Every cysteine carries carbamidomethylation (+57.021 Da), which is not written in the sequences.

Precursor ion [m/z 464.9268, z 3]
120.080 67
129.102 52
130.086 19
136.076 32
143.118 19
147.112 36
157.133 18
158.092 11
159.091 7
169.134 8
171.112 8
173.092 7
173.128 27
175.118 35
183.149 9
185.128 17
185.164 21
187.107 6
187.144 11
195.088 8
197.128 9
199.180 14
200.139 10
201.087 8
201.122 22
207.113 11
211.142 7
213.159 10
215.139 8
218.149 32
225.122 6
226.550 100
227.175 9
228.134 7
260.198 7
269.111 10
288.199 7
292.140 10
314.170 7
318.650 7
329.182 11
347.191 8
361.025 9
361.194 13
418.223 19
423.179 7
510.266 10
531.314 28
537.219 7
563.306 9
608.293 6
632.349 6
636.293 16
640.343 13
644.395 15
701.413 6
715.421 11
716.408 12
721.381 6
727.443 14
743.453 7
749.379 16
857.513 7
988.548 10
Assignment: LPGHMNVLLAEAK
Match confidence: very strong, 99%
Mods: none | Mass error: -0.7 ppm | Share of listed intensity explained: 38% | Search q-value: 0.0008 | Precursor neutral mass: 1391.759 Da
Fragment matches: 129.102 y1-H2O | 130.086 y1-NH3 | 147.112 y1 | 183.149 a2 | 200.139 y2-H2O | 201.122 y2-NH3 | 211.142 b2 | 218.149 y2 | 292.140 internal-PGH | 314.170 internal-LAE | 329.182 y3-H2O | 347.191 y3 | 418.223 y4 | 423.179 internal-PGHM | 531.314 y5 | 537.219 internal-PGHMN | 563.306 y10^2 | 636.293 internal-PGHMNV | 640.343 y12^2 | 644.395 y6 | 721.381 a7 | 749.379 b7 | 857.513 y8 | 988.548 y9

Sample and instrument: Sample details: material: tomb wall material. Protein cleavage by trypsin. The data come from Orbitrap Exploris 480.